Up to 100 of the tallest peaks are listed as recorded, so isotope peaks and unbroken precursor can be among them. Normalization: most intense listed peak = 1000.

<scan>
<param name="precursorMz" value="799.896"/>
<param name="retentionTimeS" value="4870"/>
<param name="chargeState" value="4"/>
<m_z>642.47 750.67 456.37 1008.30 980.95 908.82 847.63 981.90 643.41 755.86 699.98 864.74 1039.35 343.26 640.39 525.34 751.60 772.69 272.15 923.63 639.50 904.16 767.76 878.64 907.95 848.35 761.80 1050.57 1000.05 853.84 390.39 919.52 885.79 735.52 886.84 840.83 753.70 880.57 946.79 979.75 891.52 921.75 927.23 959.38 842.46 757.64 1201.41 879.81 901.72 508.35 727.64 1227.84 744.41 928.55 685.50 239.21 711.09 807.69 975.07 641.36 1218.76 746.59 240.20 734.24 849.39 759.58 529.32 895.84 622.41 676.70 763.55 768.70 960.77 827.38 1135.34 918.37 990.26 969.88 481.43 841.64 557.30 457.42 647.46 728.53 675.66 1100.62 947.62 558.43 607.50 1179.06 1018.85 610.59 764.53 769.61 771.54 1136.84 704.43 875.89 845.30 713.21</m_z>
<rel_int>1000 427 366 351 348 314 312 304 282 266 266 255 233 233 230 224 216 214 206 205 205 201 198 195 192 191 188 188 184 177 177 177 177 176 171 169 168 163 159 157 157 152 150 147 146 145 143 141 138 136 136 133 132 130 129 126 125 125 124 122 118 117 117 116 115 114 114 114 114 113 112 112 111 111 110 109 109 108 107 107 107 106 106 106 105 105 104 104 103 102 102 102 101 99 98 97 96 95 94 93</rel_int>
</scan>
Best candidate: QKTALDSPSGIDFSDITANSFTVHWIAPR with a sodium ion in place of a proton (+21.982 Da) (unlocalised), 90%
Neutral mass: 3195.555 Da
Peak identities:
mz,ion
272.15,y2
343.26,y3
456.37,y4
642.47,y5
878.64,y7
979.75,y8
750.67,y13++
864.74,y15++
907.95,y16++
1135.34,y20++
847.63,y23+++
980.95,y27+++
744.41,b7
928.55,b9
735.52,b14++
1008.30,b28+++
239.21,b2-H2O
525.34,b5-NH3
640.39,b6-NH3
457.42,y4 isotope
641.36,b6-NH3 isotope
643.41,y5 isotope
879.81,y7 isotope

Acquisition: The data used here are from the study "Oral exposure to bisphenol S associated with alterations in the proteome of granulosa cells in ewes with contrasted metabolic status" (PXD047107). The sample was prepared from Ovis aries. Recorded for this sample: strain: Ile-de-France; material: granulosa cells from preovulatory follicles; fraction: gel band 1. Protease used: trypsin. Run on LTQ Orbitrap Velos. Fragment m/z values are accurate only to about 0.5.